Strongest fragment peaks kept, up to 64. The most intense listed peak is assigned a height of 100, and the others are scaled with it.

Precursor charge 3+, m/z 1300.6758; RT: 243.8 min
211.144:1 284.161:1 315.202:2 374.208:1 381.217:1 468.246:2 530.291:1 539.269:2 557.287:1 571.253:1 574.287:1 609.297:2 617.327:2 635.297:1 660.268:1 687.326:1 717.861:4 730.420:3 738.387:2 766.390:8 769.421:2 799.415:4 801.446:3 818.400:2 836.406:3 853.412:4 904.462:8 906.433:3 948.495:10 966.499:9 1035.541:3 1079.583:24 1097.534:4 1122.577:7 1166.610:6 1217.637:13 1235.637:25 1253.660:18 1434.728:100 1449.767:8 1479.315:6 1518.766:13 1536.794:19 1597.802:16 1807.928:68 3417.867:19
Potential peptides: {"TGGVHSNLSLLSSPVSPTSLSAPLYPSQSSFALSSQPAK": "fairly high"}
Modifications: none
Error: +2.6 ppm
Share of listed intensity explained: 85%
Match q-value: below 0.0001
From protein: Mitochondrial import inner membrane translocase subunit, putative (BN1205_031700, B9PZG4)
Residues: 12-50
Protein's organism: Toxoplasma gondii
Peak assignments:
* 211.144 = internal PL
* 284.161 = internal SPV
* 315.202 = y3
* 374.208 = internal PLY
* 530.291 = y5
* 617.327 = y6
* 635.297 = b7-18
* 717.861 = y14^2
* 730.420 = y7
* 738.387 = a8
* 766.390 = b8
* 801.446 = y8
* 836.406 = b9-17
* 853.412 = b9
* 904.462 = y17^2
* 948.495 = b10-18
* 966.499 = b10
* 1035.541 = y10
* 1079.583 = b11
* 1122.577 = y11
* 1166.610 = b12
* 1235.637 = b13-18
* 1253.660 = b13
* 1434.728 = y14
* 1449.767 = b15
* 1518.766 = b16-18
* 1536.794 = b16
* 1597.802 = y15
* 1807.928 = y17

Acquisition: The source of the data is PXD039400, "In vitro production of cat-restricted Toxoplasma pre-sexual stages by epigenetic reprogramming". Species listed for the study: Homo sapiens and Toxoplasma gondii RH. Recorded for this sample: strain: RH AP2XII-1 mAID / AP2XI-2 mAID; material: infected human foreskin fibroblast cells; genotype: AP2XII-1 and AP2XI-2 conditional double knockdown (auxin-inducible degron); treatment: indole-3-acetic acid (AP2 depletion); time: 48 h; medium: DMEM with 10% fetal bovine serum. The proteins were cleaved with trypsin. MS instrument: Q Exactive HF.